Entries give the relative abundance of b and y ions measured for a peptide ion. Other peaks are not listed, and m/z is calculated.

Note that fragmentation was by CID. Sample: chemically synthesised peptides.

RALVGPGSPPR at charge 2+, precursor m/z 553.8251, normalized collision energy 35
{738.426, 100} <b8>
{950.542, 51} <y10>
{667.352, 32} <y7>
{369.224, 28} <y3>
{879.505, 26} <y9>
{440.298, 22} <b4>
{766.421, 20} <y8>
{497.319, 19} <b5>
{610.331, 17} <y6>
{932.531, 14} <b10>
{651.394, 13} <b7>
{175.119, 10} <y1>
{456.257, 9} <y4>
{341.230, 6} <b3>
{297.690, 4} <b6++>
{334.180, 4} <y7++>
{466.769, 4} <b10++>
{228.146, 3} <b2>
{272.172, 3} <y2>
{513.278, 3} <y5>
{835.478, 3} <b9>
{249.163, 2} <b5++>
{305.669, 2} <y6++>
{383.714, 2} <y8++>
{418.243, 2} <b9++>
{475.775, 2} <y10++>
{594.372, 2} <b6>

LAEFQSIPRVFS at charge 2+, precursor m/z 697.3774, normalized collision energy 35
{605.341, 100} <y5>
{789.414, 31} <b7>
{644.856, 24} <b11++>
{805.457, 16} <y7>
{571.322, 13} <b10++>
{640.835, 11} <y11++>
{1141.636, 10} <b10>
{676.330, 9} <b6>
{718.425, 9} <y6>
{589.298, 8} <b5>
{933.515, 6} <y8>
{508.288, 5} <y4>
{1080.584, 4} <y9>
{253.118, 3} <y2>
{314.171, 3} <b3>
{461.239, 3} <b4>
{1042.568, 3} <b9>
{521.788, 2} <b9++>
{886.467, 2} <b8>
{540.795, 1} <y9++>
{1209.626, 1} <y10>

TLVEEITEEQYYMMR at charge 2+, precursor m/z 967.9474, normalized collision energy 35
{1250.518, 100} <y9>
{1020.428, 78} <y7>
{600.263, 67} <y4>
{763.327, 58} <y5>
{1149.470, 58} <y8>
{891.385, 48} <y6>
{437.200, 42} <y3>
{1335.631, 38} <b11>
{1498.695, 32} <b12>
{1363.602, 28} <y10>
{1172.568, 24} <b10>
{685.377, 20} <b6>
{1044.510, 19} <b9>
{915.467, 18} <b8>
{786.424, 14} <b7>
{572.293, 12} <b5>
{1629.735, 12} <b13>
{1760.776, 12} <b14>
{1621.687, 10} <y12>
{1492.645, 9} <y11>
{306.159, 7} <y2>
{860.881, 7} <y13++>
{443.250, 4} <b4>
{917.424, 4} <y14++>
{811.347, 3} <y12++>
{314.207, 2} <b3>
{510.717, 2} <y7++>
{746.826, 2} <y11++>
{1720.756, 2} <y13>

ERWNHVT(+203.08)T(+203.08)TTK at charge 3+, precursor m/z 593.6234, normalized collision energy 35
{411.704, 100} <b6++>
{723.332, 100} <b5>
{362.170, 84} <b5++>
{957.462, 39} <y5>
{1056.531, 14} <y6>
{586.273, 13} <b4>
{715.831, 13} <b8++>
{822.401, 11} <b6>
{528.769, 8} <y6++>
{816.879, 6} <b10++>
{653.335, 5} <y4>
{349.208, 4} <y3>
{563.767, 4} <b7++>
{248.160, 3} <y2>
{766.355, 3} <b9++>
{825.410, 3} <y10++>
{654.320, 2} <y8++>
{747.360, 2} <y9++>
{286.151, 1} <b2>

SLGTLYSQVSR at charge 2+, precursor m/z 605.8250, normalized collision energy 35
{739.373, 100} <y6>
{576.310, 55} <y5>
{1010.527, 39} <y9>
{852.457, 32} <y7>
{472.277, 22} <b5>
{505.767, 18} <y9++>
{262.151, 14} <y2>
{489.278, 13} <y4>
{635.340, 13} <b6>
{361.219, 11} <y3>
{359.193, 10} <b4>
{949.499, 10} <b9>
{201.123, 7} <b2>
{953.505, 6} <y8>
{722.372, 5} <b7>
{1036.531, 5} <b10>
{426.732, 4} <y7++>
{850.430, 4} <b8>
{258.145, 3} <b3>
{175.119, 2} <y1>
{477.256, 2} <y8++>

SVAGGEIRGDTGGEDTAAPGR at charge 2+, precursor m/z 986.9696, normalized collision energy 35
{942.464, 100} <b10>
{1401.624, 100} <b15>
{572.315, 81} <y6>
{1031.475, 81} <y11>
{736.858, 36} <y15++>
{1644.746, 26} <b18>
{943.454, 24} <y20++>
{1203.524, 24} <y13>
{687.342, 19} <y7>
{573.755, 14} <y12++>
{930.428, 14} <y10>
{770.416, 13} <b8>
{1286.597, 12} <b14>
{893.919, 11} <y19++>
{329.193, 10} <y3>
{858.401, 9} <y18++>
{471.267, 8} <y5>
{1573.709, 7} <b17>
{400.230, 6} <y4>
{873.406, 6} <y9>
{1043.512, 5} <b11>
{1146.502, 5} <y12>
{816.385, 4} <y8>
{822.877, 4} <b18++>
{871.403, 4} <b19++>
{1798.820, 4} <b20>
{614.314, 3} <b7>
{643.802, 3} <b14++>
{680.316, 3} <y14++>
{827.437, 3} <b9>
{1100.533, 3} <b12>
{1157.555, 3} <b13>
{1502.672, 3} <b16>
{501.230, 2} <b6>
{516.241, 2} <y11++>
{602.265, 2} <y13++>
{701.316, 2} <b15++>
{787.358, 2} <b17++>
{829.890, 2} <y17++>
{899.914, 2} <b20++>
{550.770, 1} <b12++>

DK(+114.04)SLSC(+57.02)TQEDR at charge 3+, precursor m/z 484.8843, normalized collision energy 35
{548.240, 100} <y9++>
{419.188, 77} <y3>
{547.247, 68} <y4>
{504.724, 55} <y8++>
{517.732, 52} <b8++>
{648.295, 51} <y5>
{404.666, 44} <y6++>
{324.651, 40} <y5++>
{358.172, 33} <b2>
{453.703, 33} <b7++>
{403.179, 31} <b6++>
{558.288, 31} <b4>
{645.320, 31} <b5>
{445.204, 22} <b3>
{290.146, 18} <y2>
{805.351, 15} <b6>
{582.253, 12} <b9++>
{323.164, 11} <b5++>
{274.127, 10} <y4++>
{639.767, 9} <b10++>
{669.309, 9} <y10++>
{175.119, 6} <y1>
{906.399, 6} <b7>
{808.325, 4} <y6>
{895.357, 3} <y7>
{279.648, 2} <b4++>

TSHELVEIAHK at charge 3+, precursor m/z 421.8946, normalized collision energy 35
{538.298, 100} <y9++>
{568.273, 92} <b5>
{597.336, 76} <y5>
{468.293, 59} <y4>
{355.209, 52} <y3>
{581.814, 33} <y10++>
{469.769, 32} <y8++>
{667.341, 29} <b6>
{147.113, 22} <y1>
{234.650, 22} <y4++>
{405.248, 22} <y7++>
{559.285, 22} <b10++>
{796.384, 22} <b7>
{334.174, 21} <b6++>
{696.404, 17} <y6>
{189.087, 16} <b2>
{299.171, 16} <y5++>
{398.695, 14} <b7++>
{284.172, 13} <y2>
{455.188, 11} <b4>
{348.706, 10} <y6++>
{326.146, 8} <b3>
{142.589, 5} <y2++>
{809.488, 3} <y7>
{980.505, 3} <b9>